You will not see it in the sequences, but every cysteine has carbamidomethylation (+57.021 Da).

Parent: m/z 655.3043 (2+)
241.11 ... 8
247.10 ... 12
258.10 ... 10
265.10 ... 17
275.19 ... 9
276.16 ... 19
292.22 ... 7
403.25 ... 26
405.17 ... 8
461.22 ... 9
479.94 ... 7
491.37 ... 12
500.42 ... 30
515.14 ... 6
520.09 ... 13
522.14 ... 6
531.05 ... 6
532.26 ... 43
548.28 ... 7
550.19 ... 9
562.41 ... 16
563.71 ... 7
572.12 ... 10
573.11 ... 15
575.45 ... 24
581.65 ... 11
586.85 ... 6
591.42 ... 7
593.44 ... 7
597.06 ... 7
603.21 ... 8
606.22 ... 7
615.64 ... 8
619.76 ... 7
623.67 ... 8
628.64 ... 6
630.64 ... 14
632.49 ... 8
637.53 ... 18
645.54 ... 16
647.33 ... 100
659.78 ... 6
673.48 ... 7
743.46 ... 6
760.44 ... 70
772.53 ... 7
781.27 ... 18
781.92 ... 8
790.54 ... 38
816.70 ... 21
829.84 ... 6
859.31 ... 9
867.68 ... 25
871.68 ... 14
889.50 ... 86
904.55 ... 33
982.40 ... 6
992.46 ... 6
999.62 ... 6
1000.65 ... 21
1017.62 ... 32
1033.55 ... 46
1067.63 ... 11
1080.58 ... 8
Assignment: EYQEIDANTAR
Probability correct: 0.99
Lower-ranked matches: none
Elemental formula: C54H84N16O22
Theoretical neutral mass: 1308.5946 Da
Precursor error: -0.4 ppm
Explained intensity: 42%
Bonds covered: 6 of 10
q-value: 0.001
Annotated peaks: 265.10 -> a2 | 275.19 -> b2-H2O | 403.25 -> b3-H2O | 461.22 -> y4 | 500.42 -> y9-H2O++ | 532.26 -> y5 | 550.19 -> b4 | 647.33 -> y6 | 743.46 -> y7-NH3 | 760.44 -> y7 | 889.50 -> y8 | 999.62 -> y9-H2O | 1017.62 -> y9

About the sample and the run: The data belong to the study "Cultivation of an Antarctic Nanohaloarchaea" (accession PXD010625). Sample details: run type: fraction series; organism: Candidatus Nanohaloarchaeum antarcticus with Halorubrum lacusprofundi (enrichment co-culture); material: cells (whole cell protein extract); extract: SDS-PAGE gel slice, in-gel trypsin digest; fraction: gel slice 175-315 kDa. Protease for the digest: trypsin. Instrument for these spectra: Orbitrap Fusion Lumos. Fragment m/z values are accurate only to about 0.5.